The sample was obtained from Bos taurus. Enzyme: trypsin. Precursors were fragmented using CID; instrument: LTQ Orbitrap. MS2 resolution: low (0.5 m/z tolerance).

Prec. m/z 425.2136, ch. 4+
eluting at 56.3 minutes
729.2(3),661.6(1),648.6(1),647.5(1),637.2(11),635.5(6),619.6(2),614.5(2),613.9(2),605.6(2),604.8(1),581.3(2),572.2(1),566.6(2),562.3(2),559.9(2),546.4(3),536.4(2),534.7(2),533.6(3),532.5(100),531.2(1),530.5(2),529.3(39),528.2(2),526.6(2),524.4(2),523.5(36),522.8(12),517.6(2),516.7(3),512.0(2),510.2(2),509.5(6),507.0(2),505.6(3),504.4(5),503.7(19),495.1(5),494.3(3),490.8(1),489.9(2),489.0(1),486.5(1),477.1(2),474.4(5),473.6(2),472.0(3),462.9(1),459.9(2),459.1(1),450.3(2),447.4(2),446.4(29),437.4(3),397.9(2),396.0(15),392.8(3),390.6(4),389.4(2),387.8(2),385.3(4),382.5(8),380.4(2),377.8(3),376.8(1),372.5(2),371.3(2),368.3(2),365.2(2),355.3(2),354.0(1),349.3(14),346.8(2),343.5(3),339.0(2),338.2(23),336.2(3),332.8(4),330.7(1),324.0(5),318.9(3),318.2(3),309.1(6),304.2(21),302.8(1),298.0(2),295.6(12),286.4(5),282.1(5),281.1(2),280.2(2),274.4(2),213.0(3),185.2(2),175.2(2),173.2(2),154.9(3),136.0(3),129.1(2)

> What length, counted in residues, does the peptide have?
Its length is 14 residues.

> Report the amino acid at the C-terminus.
It is arginine (R).

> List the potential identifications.
IKETYGDTDAIC(+57.02)RR [almost certain, 99%]

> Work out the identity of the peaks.
imm Y = 136.0; y5(2+) = 338.2; y9-H2O(3+) = 349.3; y6(2+) or b7-NH3(2+) = 396.0; y7(2+) = 446.4; y13(3+) = 529.3; y9(2+) = 532.5; b5 = 635.5

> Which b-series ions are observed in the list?
b5.